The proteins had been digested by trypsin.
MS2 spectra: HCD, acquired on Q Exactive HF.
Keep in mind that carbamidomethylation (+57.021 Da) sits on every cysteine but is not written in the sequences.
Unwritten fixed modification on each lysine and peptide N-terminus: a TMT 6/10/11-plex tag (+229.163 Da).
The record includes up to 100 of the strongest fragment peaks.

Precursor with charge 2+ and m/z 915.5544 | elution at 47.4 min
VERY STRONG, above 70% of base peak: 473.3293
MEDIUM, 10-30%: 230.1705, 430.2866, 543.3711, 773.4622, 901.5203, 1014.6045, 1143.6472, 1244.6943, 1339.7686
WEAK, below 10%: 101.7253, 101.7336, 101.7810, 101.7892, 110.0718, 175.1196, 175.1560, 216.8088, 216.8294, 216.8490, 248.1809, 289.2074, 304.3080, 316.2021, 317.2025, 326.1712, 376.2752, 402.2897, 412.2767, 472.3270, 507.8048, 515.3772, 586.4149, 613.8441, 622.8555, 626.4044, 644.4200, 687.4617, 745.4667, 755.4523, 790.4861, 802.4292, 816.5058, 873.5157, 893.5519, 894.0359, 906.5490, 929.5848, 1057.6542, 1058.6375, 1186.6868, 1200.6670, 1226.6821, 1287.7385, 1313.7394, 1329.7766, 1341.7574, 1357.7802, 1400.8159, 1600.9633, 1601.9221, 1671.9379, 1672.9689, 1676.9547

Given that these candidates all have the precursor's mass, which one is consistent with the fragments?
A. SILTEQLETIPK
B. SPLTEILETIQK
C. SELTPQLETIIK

Answer: A (SILTEQLETIPK). Count the b and y ions that match: 20 for A, 2 for B and 3 for C.

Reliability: 99%
Matched peaks: cleaved tag = 230.1705 | a(1) = 289.2074 | b(1) = 317.2025 | y(1) = 376.2752 | a(2) = 402.2897 | b(2)-H2O = 412.2767 | b(2) = 430.2866 | y(2) = 473.3293 | a(3) = 515.3772 | b(3) = 543.3711 | y(3) = 586.4149 | b(4)-H2O = 626.4044 | b(4) = 644.4200 | y(4) = 687.4617 | a(5) = 745.4667 | b(5)-H2O = 755.4523 | b(5) = 773.4622 | y(5) = 816.5058 | b(6) = 901.5203 | parent-H2O++ = 906.5490 | y(6) = 929.5848 | b(7) = 1014.6045 | y(7) = 1057.6542 | b(8) = 1143.6472 | y(8) = 1186.6868 | b(9)-H2O = 1226.6821 | b(9) = 1244.6943 | y(9) = 1287.7385 | a(10) = 1329.7766 | b(10)-H2O = 1339.7686 | b(10) = 1357.7802 | y(10) = 1400.8159